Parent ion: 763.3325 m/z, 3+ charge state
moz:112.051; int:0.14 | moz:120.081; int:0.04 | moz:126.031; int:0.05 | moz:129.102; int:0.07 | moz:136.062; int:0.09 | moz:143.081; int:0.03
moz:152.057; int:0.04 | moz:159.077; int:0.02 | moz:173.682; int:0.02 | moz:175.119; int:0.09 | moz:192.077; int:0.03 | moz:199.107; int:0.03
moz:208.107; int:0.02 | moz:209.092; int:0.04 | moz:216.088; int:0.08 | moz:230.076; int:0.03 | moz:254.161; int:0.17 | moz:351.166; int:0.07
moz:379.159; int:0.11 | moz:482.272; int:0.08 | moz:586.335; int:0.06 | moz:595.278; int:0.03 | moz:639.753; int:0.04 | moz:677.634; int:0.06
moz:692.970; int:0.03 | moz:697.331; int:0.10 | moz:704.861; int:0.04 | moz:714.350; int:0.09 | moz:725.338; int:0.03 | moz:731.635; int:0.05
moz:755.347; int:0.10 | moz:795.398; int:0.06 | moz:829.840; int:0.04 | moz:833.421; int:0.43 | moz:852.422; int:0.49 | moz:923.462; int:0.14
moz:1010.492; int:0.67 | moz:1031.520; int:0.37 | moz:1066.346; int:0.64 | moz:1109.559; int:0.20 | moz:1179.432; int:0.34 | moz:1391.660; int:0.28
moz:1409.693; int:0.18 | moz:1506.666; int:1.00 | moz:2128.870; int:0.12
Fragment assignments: 159.08: SA internal, 175.12: y1, 230.08: DN internal, 254.16: b2, 595.28: y4, 639.75: b11(2+), 795.40: y6, 852.42: y7, 923.46: y8, 1010.49: y9, 1066.35: b9, 1109.56: y10, 1179.43: b10
Putative IDs:
1. RPS[+79.9663]DGEDNDLVSAGVTQYER | 90%
Elemental formula: C90H143N28O40P
Precursor mass error: +0.1 ppm
Share of listed intensity explained: 43%
Backbone bonds with an ion: 9 of 19
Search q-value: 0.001
Organism: Exaiptasia diaphana
Measured neutral mass: 2286.976 Da

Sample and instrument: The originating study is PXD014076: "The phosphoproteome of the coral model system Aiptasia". The sample comes from Exaiptasia diaphana. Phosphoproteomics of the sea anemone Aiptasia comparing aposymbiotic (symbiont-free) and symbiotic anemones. Conditions of this sample: material: whole anemones; extract: TiO2 phosphopeptide enrichment after high pH fractionation. Protease used: trypsin. Fragments with a clear isotope pattern were recalculated as singly charged ions.